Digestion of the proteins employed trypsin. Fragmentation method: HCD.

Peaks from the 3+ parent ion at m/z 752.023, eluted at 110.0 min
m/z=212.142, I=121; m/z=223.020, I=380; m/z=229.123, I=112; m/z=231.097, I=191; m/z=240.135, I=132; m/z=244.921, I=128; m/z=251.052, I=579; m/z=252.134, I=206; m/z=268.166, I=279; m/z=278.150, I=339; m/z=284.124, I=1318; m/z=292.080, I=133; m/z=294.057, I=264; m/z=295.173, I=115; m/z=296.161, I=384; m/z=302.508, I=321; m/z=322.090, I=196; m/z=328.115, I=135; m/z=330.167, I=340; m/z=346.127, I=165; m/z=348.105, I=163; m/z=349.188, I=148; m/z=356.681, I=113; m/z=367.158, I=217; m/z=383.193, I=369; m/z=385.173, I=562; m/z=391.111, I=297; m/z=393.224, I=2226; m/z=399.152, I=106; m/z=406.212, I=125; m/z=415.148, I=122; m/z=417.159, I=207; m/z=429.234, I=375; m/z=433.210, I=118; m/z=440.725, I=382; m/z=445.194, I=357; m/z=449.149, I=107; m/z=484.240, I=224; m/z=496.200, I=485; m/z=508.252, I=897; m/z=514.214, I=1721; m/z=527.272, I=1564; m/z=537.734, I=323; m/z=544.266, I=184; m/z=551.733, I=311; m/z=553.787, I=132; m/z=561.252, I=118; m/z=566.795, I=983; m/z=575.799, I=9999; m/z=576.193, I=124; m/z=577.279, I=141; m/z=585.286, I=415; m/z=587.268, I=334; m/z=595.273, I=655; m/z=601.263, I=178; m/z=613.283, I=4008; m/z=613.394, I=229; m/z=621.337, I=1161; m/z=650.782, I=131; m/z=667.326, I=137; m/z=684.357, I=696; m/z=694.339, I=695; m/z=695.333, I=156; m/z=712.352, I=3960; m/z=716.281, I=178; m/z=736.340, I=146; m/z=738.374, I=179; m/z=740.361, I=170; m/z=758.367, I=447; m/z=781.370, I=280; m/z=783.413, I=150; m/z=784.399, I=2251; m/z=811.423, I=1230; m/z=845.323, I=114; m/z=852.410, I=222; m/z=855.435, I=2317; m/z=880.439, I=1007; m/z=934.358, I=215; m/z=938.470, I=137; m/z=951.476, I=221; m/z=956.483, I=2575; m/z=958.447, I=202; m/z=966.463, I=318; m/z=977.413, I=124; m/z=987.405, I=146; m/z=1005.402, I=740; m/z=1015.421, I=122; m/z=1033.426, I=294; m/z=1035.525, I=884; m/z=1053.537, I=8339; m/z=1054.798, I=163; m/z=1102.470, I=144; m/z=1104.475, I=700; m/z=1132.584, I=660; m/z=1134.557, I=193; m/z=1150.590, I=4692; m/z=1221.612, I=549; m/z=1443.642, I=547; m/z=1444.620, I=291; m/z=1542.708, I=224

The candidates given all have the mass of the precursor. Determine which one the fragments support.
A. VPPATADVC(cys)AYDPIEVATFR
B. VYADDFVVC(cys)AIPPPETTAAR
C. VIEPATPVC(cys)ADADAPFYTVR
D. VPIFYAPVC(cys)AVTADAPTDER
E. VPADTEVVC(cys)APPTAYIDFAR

E
Matched ions (b and y): 0 for A, 0 for B, 0 for C, 0 for D and 20 for E.

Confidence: 0.90
Peak annotations: 575.799 is y10^2; 1053.537 is y9; 1150.590 is y10; 613.283 is b6; 712.352 is b7; 956.483 is y8; 855.435 is y7; 784.399 is y6; 393.224 is y3; 514.214 is PADTE internal; 527.272 is y9^2; 284.124 is PAD internal; 811.423 is b8; 621.337 is y5; 566.795 is y10-18^2; 508.252 is y4; 1035.525 is y9-18; 1104.475 is b10; 684.357 is a7; 694.339 is b7-18; 1132.584 is y10-18; 595.273 is b6-18; 385.173 is PADT internal; 1443.642 is y12; 585.286 is a6; 296.161 is PPT internal; 429.234 is TEVV internal; 383.193 is b4; 445.194 is DTEV internal; 330.167 is TEV internal; 278.150 is PPT-18 internal; 391.111 is C(cys)AP internal; 1033.426 is b9; 268.166 is b3; 294.057 is C(cys)A internal; 1542.708 is y13; 484.240 is b5; 417.159 is ADTE internal; 322.090 is VC(cys) internal; 231.097 is TE internal; 346.127 is DTE internal; 938.470 is y8-18; 328.115 is DTE-18 internal; 1015.421 is b9-18; 433.210 is PTAY internal